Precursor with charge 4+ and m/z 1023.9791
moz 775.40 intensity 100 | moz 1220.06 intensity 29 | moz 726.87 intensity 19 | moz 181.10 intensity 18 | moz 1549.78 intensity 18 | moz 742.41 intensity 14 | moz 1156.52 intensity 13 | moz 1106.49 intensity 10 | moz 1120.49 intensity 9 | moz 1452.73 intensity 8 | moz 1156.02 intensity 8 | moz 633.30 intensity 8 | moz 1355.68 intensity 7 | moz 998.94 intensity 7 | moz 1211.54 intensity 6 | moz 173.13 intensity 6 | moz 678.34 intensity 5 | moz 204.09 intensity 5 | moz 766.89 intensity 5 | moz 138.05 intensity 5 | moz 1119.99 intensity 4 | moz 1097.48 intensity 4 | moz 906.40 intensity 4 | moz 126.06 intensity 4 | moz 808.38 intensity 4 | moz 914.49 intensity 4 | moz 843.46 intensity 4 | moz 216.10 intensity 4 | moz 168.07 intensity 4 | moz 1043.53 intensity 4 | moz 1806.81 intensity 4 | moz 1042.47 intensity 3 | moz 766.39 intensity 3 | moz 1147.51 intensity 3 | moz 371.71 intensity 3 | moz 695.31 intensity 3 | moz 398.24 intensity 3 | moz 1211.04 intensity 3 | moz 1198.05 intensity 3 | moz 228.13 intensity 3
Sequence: [Carbamidomethyl]-SLPMDHPDSSQHGPPFEGQSQVQPPPSQEATPLQQEK [unlikely, 20%]; alternatively SLPMDH[Carbamidomethyl]PDSSQHGPPFEGQSQVQPPPSQEATPLQQEK [unlikely, 5%]; alternatively SLPMDHPDSSQH[Carbamidomethyl]GPPFEGQSQVQPPPSQEATPLQQEK [unlikely, 5%]; alternatively anything else [likely, 70%]
Positional isomers that this scan does not fully resolve.
Observed mass: 4091.887 Da
Fragment assignments under the best match: y6 at 742.41 | y6^2 at 371.71 | y7 at 843.46 | y8 at 914.49 | y9 at 1043.53 | y12 at 1355.68 | y12^2 at 678.34 | y13 at 1452.73 | y13^2 at 726.87 | y14 at 1549.78 | y14^2 at 775.40 | y14-H2O^2 at 766.39 | y14-NH3^2 at 766.89 | int. SQ at 216.10 | int. QV at 228.13

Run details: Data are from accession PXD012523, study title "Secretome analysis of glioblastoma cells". The specimen is from Homo sapiens. The proteins had been digested by trypsin. Note that the data were acquired on Q Exactive with HCD fragmentation.